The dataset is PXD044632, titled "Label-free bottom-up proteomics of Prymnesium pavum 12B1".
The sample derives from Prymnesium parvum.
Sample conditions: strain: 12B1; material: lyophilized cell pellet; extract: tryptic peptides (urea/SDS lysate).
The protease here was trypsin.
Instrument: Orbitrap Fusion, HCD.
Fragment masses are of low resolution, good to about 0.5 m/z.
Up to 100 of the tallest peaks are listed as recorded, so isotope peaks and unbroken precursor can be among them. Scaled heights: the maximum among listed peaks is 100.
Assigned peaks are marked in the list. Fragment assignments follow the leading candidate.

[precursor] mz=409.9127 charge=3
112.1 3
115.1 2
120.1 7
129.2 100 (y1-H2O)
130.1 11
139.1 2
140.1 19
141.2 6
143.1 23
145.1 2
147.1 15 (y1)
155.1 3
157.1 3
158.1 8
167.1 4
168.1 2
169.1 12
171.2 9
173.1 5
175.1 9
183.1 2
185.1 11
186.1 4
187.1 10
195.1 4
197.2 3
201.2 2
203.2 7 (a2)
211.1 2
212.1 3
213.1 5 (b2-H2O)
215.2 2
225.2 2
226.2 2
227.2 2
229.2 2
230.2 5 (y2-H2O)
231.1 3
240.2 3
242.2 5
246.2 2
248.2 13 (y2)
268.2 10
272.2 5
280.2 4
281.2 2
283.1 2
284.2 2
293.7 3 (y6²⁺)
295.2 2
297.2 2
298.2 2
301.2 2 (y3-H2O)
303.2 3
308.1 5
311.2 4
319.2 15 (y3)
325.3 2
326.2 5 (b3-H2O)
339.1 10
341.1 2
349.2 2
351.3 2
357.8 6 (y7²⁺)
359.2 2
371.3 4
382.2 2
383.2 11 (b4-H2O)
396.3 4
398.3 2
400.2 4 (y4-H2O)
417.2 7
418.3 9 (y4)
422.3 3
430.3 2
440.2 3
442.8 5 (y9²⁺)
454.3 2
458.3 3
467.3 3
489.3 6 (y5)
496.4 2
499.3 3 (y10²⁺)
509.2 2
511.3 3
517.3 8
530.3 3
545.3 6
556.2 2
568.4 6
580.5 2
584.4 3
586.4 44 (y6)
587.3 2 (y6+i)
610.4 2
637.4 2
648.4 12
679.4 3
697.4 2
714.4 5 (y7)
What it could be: {"ETLGLKPAVATK": "99%"}
Modifications: none
Precursor mass error: -5.8 ppm
Explained intensity: 43%
Bonds covered: 9 of 11
Protein: PDZ domain-containing protein (AB1Y20_005704, A0AB34J0D3)
Protein's organism: Prymnesium parvum
Neutral mass: 1226.716 Da
Order taken from the database: E1-T2, G4-L5